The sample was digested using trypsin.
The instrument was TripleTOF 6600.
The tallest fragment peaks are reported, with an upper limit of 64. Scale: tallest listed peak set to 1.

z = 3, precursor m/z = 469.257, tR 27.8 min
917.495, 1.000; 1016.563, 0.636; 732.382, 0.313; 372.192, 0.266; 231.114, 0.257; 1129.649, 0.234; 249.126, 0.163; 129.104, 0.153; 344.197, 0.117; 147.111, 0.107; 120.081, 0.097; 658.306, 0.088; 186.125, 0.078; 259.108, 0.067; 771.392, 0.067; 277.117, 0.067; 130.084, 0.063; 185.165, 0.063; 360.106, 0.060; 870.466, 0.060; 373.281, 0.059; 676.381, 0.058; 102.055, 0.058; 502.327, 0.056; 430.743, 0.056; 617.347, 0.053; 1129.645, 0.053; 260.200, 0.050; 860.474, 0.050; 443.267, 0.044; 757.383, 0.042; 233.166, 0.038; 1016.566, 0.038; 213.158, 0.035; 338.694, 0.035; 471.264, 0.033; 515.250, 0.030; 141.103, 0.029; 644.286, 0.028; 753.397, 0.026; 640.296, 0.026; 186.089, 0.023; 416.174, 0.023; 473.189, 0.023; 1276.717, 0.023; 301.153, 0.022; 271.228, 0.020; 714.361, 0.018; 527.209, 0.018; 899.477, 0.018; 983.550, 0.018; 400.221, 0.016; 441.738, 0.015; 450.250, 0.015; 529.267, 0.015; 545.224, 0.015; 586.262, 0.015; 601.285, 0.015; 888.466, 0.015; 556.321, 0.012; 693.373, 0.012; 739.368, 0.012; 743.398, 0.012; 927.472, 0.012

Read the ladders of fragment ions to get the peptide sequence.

The precursor m/z of 469.257 at charge 3+ translates to a neutral mass of 1404.749 Da.

Reading from the C-terminal end, the y series starts at water plus a proton (19.018):
y1 147.111: +128.093 = K
y2 260.200: +113.089 = L/I
y3 373.281: +113.081 = L/I
y4 502.327: +129.046 = E
y5 617.347: +115.020 = D
y6 732.382: +115.035 = D
y7 860.474: +128.092 = K
y8 917.495: +57.021 = G
y9 1016.563: +99.068 = V
y10 1129.645: +113.082 = L/I
y11 1276.717: +147.072 = F
From the last y ion up to MH+: 129.04 = E

Spectrum assigned to EFIVGKDDELLK (calc. 1404.750 Da). The masses do not tell L from I, so that choice is not read from the ladders.

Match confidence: confident
Assigned peaks:
- a1, 102.055
- immonium F, 120.081
- y1-18, 129.104
- y1-17, 130.084
- y1, 147.111
- IV-28 internal, 185.165
- GK internal, 186.125
- IV internal, 213.158
- a2, 249.126
- b2-18, 259.108
- y2, 260.200
- b2, 277.117
- GKD internal, 301.153
- DDE internal, 360.106
- b3-18, 372.192
- y3, 373.281
- VGKD internal, 400.221
- y7^2, 430.743
- y8-18^2, 450.250
- b4-18, 471.264
- DDEL internal, 473.189
- y4, 502.327
- y10-18^2, 556.321
- y5, 617.347
- y6-18, 714.361
- y6, 732.382
- b7-18, 771.392
- y7, 860.474
- y8-18, 899.477
- y8, 917.495
- y9, 1016.563
- y10, 1129.645
- y11, 1276.717